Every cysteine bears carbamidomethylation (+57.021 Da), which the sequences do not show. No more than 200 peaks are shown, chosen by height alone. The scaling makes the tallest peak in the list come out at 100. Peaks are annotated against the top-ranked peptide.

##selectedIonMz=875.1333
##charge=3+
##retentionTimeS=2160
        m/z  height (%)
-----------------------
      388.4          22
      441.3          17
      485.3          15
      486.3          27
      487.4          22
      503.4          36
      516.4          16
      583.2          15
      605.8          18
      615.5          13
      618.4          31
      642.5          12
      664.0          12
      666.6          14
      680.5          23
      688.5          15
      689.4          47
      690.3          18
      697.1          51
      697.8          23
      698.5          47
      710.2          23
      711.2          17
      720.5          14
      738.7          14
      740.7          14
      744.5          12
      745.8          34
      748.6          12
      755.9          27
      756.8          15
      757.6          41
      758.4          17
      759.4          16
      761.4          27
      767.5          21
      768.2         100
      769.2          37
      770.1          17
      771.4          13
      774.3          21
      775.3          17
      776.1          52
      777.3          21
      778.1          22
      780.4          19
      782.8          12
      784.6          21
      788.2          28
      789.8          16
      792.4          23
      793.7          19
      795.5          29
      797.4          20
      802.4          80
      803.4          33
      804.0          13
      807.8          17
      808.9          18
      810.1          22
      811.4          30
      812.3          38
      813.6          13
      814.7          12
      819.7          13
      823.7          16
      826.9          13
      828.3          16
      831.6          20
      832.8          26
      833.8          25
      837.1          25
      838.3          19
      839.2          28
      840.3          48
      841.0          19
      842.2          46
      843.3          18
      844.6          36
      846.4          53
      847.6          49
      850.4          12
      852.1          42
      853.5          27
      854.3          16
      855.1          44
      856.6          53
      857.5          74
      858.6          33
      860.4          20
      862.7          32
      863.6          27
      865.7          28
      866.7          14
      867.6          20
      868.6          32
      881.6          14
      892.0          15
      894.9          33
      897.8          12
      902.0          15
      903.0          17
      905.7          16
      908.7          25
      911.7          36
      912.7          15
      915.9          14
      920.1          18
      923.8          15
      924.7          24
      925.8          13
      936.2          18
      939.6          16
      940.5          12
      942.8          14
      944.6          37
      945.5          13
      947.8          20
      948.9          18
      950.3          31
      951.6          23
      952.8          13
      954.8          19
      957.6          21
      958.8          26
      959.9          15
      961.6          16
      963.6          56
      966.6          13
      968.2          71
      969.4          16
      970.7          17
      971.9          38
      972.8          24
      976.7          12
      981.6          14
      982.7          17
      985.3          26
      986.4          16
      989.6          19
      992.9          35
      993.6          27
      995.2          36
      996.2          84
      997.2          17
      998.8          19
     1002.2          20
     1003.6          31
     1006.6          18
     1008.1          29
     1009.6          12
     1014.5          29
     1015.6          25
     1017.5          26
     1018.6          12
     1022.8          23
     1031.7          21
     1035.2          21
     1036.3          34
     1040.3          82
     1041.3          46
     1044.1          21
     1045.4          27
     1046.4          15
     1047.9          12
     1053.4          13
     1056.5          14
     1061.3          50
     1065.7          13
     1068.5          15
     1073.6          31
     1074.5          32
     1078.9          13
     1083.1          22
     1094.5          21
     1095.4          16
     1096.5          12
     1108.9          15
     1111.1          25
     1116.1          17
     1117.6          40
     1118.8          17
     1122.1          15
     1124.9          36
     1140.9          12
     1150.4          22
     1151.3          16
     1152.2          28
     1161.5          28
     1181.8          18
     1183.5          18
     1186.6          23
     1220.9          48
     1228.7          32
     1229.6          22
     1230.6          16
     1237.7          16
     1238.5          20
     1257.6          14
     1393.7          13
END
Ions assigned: 503.4 = y4, 618.4 = y5 +D, 689.4 = y6 +A, 802.4 = y7 +I, 944.6 = y9 +AA, 1073.6 = y10 +E, 1186.6 = y11 +L, 1257.6 = y12 +A, 963.6 = y19^2+, 698.5 = b6, 868.6 = b8 +GL, 1181.8 = b11 +KGQ, 776.1 = b15^2+, 911.7 = b18^2+ +EAA, 968.2 = b19^2+ +I, 1003.6 = b20^2+ +A, 1061.3 = b21^2+ +D, 690.3 = y6 iso1, 803.4 = y7 iso1, 945.5 = y9 iso1
Proposed peptide: LRAEIDGLKGQNAALEAAIADAEQR
Match probability: 99%
Close rivals: -
Calculated monoisotopic mass: 2622.3725 Da | Precursor mass error: +2.1 ppm | Bonds covered: 11 of 24 | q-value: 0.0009 | Order not shown by the fragments: L1-D6, G7-L8, K9-Q11, N12-A13, A22-R25

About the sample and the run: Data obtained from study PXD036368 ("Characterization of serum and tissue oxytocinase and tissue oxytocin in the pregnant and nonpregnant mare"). The sample analysed here came from Equus caballus. Protein digestion was performed with trypsin. The spectra were recorded on Orbitrap Fusion. MS2 resolution: low (0.5 m/z tolerance).